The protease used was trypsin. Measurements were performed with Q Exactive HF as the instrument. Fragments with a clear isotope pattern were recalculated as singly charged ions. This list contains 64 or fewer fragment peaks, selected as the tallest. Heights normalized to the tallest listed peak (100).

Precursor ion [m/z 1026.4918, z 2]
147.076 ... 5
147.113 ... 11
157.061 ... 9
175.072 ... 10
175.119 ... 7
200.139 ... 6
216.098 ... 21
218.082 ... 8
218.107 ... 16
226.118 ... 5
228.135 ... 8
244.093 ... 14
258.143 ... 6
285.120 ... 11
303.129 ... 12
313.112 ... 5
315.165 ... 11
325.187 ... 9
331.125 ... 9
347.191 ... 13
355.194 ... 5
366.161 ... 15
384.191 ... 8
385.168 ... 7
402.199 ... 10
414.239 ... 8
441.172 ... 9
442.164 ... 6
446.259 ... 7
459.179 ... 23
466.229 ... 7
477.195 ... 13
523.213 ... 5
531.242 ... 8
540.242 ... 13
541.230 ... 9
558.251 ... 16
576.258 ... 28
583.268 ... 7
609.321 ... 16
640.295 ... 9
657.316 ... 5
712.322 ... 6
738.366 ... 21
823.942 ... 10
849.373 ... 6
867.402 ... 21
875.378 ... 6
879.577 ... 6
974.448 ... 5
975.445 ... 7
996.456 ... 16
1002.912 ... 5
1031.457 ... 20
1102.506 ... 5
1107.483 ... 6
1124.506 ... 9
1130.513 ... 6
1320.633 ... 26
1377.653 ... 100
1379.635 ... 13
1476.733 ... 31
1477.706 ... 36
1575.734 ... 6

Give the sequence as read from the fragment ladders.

With a charge of 2+, the precursor at m/z 1026.4918 amounts to 2050.969 Da as a neutral molecule.

y ladder, read from the C-terminal end, beginning with water plus a proton (19.018):
y1 147.113: +128.095 = K
y3 347.191: +200.078 = a mass that would fit A + E, or C + P
y4 446.259: +99.068 = V
y5 609.321: +163.062 = Y
y6 738.366: +129.045 = E
y7 867.402: +129.036 = E
y8 996.456: +129.054 = E
y9 1124.506: +128.050 = Q
y11 1320.633: +196.127 = a mass that would fit P + V
y12 1377.653: +57.020 = G
y13 1476.733: +99.080 = V
Step from the final y ion to the whole peptide (MH+): 575.24 = a stretch that the mass alone does not identify

b series, reading in from the N-terminus, initial value a proton (1.007):
b2 175.072: +174.065 = a mass that would fit A + C, or S + S
b 477.195: +302.123 = a stretch that the mass alone does not identify
b 576.258: +99.063 = V

Putting the steps together: <gap 174.065><gap 302.123>VVG<gap 196.127>QEEEYV<gap 200.078>K. This is not a full sequence.

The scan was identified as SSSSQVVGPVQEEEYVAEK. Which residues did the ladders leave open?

SS weighs 174.064, for the gap of 174.065.
SSQ weighs 302.123, for the gap of 302.123.
PV weighs 196.121, for the gap of 196.127.
AE weighs 200.080, for the gap of 200.078.
The whole peptide comes to 2050.969 Da, against 2050.969 measured.

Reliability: firm, 99%
Peaks accounted for:
a2 147.076
y1 147.113
b2-H2O 157.061
b2 175.072
int QV-CO 200.139
int SQ 216.098
int QV 228.135
b3-H2O 244.093
y2-H2O 258.143
int SSQ-H2O 285.120
int SSQ 303.129
int SQV 315.165
int PVQ 325.187
b4-H2O 331.125
y3 347.191
int SSQV 402.199
y4 446.259
b5-H2O 459.179
b5 477.195
b6-H2O 558.251
b6 576.258
int PVQEE 583.268
y5 609.321
b7-H2O 657.316
y6 738.366
y7 867.402
y18-NH3++ 974.448
y8 996.456
y9-NH3 1107.483
y9 1124.506
y11 1320.633
y12 1377.653
y13 1476.733